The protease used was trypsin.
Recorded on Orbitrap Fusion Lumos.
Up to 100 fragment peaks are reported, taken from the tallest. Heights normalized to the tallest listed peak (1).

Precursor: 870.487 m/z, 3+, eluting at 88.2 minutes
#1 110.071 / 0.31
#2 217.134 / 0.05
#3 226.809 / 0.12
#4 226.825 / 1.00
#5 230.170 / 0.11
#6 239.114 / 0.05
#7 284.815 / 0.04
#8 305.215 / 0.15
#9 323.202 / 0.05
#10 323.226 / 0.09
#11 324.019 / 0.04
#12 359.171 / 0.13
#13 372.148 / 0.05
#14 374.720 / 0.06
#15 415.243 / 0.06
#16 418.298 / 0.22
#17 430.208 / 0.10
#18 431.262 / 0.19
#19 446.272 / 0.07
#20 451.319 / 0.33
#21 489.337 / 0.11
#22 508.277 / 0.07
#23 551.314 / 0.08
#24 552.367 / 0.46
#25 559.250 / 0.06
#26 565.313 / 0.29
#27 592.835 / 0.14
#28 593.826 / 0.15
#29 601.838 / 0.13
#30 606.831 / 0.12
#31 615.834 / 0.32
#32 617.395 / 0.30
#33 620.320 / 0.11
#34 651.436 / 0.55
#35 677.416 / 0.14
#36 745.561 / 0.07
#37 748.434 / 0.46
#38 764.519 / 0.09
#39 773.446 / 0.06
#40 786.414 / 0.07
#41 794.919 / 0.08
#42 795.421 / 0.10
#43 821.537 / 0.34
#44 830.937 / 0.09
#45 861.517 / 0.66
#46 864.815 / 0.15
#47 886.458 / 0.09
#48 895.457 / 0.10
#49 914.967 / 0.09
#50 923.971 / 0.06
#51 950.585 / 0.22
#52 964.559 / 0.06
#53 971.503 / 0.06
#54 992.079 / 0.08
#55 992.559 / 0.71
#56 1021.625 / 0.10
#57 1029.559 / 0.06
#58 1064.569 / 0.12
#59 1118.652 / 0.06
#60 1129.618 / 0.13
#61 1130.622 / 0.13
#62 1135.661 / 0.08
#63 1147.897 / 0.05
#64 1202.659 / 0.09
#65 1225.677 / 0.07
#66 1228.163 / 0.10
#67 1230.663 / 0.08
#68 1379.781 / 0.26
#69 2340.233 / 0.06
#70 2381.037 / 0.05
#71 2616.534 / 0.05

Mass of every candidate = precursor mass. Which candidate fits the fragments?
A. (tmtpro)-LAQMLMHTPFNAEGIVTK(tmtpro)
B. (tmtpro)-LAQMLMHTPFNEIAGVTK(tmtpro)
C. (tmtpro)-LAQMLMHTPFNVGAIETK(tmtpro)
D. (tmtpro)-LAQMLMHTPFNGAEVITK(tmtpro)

The answer is (tmtpro)-LAQMLMHTPFNAEGIVTK(tmtpro), option A. The number of matched b and y ions is 20 for A, 18 for B, 17 for C and 18 for D.

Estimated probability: 99%
Interpreted peaks: {"110.07": "immonium H", "239.11": "int HT", "305.22": "cleaved tag", "359.17": "int PFN", "372.15": "int NAEG", "418.30": "b1", "430.21": "int PFNA", "451.32": "y1", "489.34": "b2", "552.37": "y2", "559.25": "int PFNAE", "565.31": "b7^2+", "606.83": "b8-H2O^2+", "615.83": "b8^2+", "617.40": "b3", "651.44": "y3", "748.43": "b4", "764.52": "y4", "786.41": "b11-NH3^2+", "794.92": "b11^2+", "795.42": "b11^2+ 13C", "821.54": "y5", "861.52": "b5", "864.82": "p-NH3^3+", "950.59": "y6", "964.56": "a6", "971.50": "b15-NH3^2+", "992.56": "b6", "1021.63": "y7", "1129.62": "b7", "1130.62": "b7 13C", "1135.66": "y8", "1230.66": "b8", "1379.78": "y10"}